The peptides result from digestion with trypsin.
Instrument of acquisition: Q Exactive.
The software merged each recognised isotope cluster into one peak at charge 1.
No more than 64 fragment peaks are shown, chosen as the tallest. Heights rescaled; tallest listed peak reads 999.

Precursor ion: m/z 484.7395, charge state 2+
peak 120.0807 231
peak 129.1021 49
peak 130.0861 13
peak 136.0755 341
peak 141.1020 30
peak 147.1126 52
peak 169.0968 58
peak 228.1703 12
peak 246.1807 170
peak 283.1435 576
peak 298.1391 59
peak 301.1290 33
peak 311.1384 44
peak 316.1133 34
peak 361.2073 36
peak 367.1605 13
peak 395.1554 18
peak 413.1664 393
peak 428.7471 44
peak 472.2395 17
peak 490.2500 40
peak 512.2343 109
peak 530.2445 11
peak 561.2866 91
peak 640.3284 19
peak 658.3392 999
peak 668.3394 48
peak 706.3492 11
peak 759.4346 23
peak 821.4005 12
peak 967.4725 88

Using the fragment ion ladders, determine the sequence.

For precursor m/z 484.7395 and charge 2+: neutral mass 967.464 Da.

Reading from the C-terminal end, the y series starts at water plus a proton (19.018):
y1 147.1126: +128.0948 = K
y2 246.1807: +99.0681 = V
y3 361.2073: +115.0266 = D
y4 490.2500: +129.0427 = E
y5 561.2866: +71.0366 = A
y6 658.3392: +97.0526 = P
y7 821.4005: +163.0613 = Y
From the final y ion to the full peptide (MH+): 147.07 = F

Result: FYPAEDVK, 967.465 Da (calculated).

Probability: 99%
Fragment annotation: 147.11: y1, 246.18: y2, 361.21: y3, 490.25: y4, 561.29: y5, 658.34: y6, 821.40: y7, 311.14: b2, 129.10: y1-H2O, 130.09: y1-NH3, 228.17: y2-H2O, 472.24: y4-H2O, 640.33: y6-H2O, 283.14: a2, 141.10: int PA-CO, 169.10: int PA, 298.14: int PAE, 316.11: int AED, 413.17: int PAED, 512.23: int PAEDV, 120.08: immonium F, 136.08: immonium Y